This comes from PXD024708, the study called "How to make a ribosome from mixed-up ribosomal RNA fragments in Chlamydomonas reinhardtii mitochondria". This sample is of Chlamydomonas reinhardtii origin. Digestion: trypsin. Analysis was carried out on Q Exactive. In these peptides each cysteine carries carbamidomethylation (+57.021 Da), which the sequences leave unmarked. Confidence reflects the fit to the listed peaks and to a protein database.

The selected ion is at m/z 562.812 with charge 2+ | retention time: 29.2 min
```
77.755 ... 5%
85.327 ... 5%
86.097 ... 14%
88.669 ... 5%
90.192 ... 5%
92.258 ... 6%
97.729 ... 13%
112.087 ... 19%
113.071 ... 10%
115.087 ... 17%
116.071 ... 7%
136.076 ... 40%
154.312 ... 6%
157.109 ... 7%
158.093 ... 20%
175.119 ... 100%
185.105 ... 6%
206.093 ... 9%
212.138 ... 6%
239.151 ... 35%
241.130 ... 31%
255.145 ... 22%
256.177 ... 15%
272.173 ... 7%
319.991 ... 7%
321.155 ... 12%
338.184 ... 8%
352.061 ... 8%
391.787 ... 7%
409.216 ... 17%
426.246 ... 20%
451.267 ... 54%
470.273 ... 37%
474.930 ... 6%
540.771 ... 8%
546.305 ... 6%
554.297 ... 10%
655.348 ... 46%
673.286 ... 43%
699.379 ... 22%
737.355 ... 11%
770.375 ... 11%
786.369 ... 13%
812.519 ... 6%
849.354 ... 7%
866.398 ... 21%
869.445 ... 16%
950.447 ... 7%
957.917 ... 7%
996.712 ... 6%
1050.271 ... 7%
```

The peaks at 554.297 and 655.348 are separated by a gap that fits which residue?
The residue mass of threonine (T) is 101.048, which matches the gap of 101.051.

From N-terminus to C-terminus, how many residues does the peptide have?
10 residues long.

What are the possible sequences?
VRVDTQPGPR
Est. probability: 99%

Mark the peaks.
m/z 175.119: y1
m/z 272.173: y2
m/z 426.246: y4
m/z 554.297: y5
m/z 655.348: y6
m/z 770.375: y7
m/z 869.445: y8
m/z 256.177: b2
m/z 470.273: b4
m/z 699.379: b6
m/z 157.109: y1-18
m/z 158.093: y1-17
m/z 255.145: y2-17
m/z 409.216: y4-17
m/z 239.151: b2-17
m/z 112.087: imm. R-17
Further peaks fit a co-eluting peptide: TREGNDLYR, 2+, precursor 562.28. Ions: y2 338.184, y3 451.267, b6 673.286, y6 737.355, b7 786.369, y7 866.398